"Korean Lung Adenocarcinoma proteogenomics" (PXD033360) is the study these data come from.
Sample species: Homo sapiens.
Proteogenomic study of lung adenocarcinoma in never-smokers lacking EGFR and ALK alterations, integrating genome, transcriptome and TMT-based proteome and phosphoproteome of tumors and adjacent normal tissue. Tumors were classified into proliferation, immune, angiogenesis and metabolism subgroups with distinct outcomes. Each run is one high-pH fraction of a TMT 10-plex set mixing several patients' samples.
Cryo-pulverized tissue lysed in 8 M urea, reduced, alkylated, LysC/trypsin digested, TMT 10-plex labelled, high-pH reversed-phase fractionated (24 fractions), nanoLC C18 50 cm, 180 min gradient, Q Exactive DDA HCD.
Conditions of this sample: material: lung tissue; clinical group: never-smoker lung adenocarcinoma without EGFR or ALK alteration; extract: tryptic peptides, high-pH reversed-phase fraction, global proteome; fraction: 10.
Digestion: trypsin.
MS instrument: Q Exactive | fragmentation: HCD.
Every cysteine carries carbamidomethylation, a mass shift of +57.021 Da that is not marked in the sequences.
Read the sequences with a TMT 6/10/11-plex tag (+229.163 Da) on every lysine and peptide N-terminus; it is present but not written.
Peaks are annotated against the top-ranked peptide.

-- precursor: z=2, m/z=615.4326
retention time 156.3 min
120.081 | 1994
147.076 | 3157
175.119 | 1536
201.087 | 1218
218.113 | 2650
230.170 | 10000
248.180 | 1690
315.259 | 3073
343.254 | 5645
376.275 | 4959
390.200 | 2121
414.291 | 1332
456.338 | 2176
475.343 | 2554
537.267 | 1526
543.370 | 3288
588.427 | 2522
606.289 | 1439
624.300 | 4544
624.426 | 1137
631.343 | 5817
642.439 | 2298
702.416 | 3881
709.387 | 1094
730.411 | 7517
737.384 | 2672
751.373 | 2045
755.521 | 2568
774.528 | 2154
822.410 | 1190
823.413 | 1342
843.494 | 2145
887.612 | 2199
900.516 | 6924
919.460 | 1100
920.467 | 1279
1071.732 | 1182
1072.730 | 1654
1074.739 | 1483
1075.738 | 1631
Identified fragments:
m/z 376.275: y1
m/z 475.343: y2
m/z 588.427: y3
m/z 774.528: y5
m/z 887.612: y6
m/z 343.254: b1
m/z 456.338: b2
m/z 543.370: b3
m/z 642.439: b4
m/z 755.521: b5
m/z 624.426: b4-H2O
m/z 315.259: a1
m/z 230.170: tag ion
Best hit: LLSVLVK
Estimated probability: 90%
Other possibilities: LLSVIVK 10%
Leucine and isoleucine cannot be told apart here.
Modifications: only the fixed ones | Precursor mass error: -1.5 ppm | Cleavages seen: 6 of 6 | Neutral mass: 1228.851 Da